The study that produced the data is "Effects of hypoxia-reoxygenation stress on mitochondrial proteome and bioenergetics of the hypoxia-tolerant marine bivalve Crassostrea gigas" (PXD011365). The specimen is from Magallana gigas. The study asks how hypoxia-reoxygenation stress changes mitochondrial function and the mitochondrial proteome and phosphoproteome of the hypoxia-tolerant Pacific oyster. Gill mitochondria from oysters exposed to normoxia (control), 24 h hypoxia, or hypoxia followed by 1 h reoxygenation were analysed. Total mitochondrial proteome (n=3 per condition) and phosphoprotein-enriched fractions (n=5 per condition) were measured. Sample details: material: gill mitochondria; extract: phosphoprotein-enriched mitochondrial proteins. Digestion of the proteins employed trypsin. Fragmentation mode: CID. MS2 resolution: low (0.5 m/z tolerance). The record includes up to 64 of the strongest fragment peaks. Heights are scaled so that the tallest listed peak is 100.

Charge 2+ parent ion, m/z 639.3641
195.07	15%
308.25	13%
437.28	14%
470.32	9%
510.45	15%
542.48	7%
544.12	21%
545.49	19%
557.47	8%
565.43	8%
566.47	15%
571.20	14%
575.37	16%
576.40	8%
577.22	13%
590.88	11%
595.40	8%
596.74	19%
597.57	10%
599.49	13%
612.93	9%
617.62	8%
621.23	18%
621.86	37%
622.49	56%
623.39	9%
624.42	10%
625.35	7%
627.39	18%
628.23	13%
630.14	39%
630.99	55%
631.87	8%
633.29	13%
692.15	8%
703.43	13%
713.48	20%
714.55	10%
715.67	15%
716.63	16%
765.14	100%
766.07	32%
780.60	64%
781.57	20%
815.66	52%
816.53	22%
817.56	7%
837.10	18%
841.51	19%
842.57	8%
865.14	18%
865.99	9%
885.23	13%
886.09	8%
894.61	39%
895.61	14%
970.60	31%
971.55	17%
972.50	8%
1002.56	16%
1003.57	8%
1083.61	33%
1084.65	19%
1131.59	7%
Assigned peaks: b2 (195.07), b3 (308.25), b4 (437.28), y9^2 (542.48), b5 (565.43), b10^2 (566.47), y5 (599.49), parent-H2O^2 (630.14), y6 (713.48), y6 13C (714.55), y7 (841.51), y7 13C (842.57), y8 (970.60), y8 13C (971.55), b9 (1002.56), b9 13C (1003.57), y9 (1083.61), y9 13C (1084.65), b10 (1131.59)
First choice: GHIEKNPLLEK
Confidence: 0.99
Next best: nothing close
Molecular formula: C57H96N16O17 | Precursor mass error: -0.2 ppm | Intensity explained: 25% | Bond coverage: 7 of 10 | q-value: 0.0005 | Protein match: 60S acidic ribosomal protein P0 (CGI_10010682, K1QWX2) | Location: 67-77 | Organism: Magallana gigas | Observed mass: 1276.714 Da